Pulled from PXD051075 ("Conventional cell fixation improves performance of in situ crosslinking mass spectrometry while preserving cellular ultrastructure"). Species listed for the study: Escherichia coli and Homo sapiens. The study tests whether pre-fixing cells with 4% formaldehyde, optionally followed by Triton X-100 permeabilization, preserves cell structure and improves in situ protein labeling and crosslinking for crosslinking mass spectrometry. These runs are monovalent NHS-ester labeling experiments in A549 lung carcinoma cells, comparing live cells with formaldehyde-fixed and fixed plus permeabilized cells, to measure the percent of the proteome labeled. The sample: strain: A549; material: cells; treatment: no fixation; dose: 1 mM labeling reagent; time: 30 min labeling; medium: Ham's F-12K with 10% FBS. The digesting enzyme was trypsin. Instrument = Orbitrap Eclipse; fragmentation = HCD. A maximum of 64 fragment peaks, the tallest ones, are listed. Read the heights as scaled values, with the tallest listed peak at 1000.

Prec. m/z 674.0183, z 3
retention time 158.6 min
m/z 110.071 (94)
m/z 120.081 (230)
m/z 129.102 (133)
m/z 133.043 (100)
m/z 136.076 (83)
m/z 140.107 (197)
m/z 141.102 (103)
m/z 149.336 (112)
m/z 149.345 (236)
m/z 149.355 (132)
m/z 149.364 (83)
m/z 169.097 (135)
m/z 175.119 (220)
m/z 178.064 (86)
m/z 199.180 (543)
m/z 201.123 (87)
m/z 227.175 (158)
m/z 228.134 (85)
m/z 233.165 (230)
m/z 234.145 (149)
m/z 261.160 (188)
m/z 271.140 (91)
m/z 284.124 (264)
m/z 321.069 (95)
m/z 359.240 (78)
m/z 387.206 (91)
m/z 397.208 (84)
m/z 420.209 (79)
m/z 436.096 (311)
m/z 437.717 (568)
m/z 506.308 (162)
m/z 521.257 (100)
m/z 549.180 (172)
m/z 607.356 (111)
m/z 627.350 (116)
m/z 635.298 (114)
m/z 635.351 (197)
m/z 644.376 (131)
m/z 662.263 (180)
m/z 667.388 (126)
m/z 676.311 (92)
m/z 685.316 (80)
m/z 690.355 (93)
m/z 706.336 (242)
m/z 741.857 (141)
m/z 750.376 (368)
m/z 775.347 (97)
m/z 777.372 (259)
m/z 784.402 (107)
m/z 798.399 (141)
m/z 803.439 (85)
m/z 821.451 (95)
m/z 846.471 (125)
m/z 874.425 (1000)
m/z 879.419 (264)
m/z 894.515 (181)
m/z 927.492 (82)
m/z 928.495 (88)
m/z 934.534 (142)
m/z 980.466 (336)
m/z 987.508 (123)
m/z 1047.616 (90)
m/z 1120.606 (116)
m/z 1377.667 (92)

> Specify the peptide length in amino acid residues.
The peptide is 17 residues long.

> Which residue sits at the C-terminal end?
R, that is, arginine.

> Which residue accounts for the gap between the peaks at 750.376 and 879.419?
The two peaks differ by 129.043; this matches glutamate (E), residue mass 129.043.

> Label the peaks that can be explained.
175.119 [y1]; 359.240 [y2]; 506.308 [y3]; 635.351 [y4]; 750.376 [y5]; 879.419 [y6]; 980.466 [y7]; 261.160 [b2]; 644.376 [b6]; 927.492 [b9]; 627.350 [b6-NH3]; 233.165 [a2]; 271.140 [int(VGN)]; 284.124 [int(PAD)]; 397.208 [int(LPAD)]; 120.081 [immonium F]; 928.495 [b9+i]

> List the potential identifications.
LFVGNLPADITEDEFK(+56.03)R (prob. 0.90)

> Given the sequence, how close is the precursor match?
The computed m/z is 674.0177; the error is therefore +0.9 ppm.

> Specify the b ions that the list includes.
b2, b6 and b9.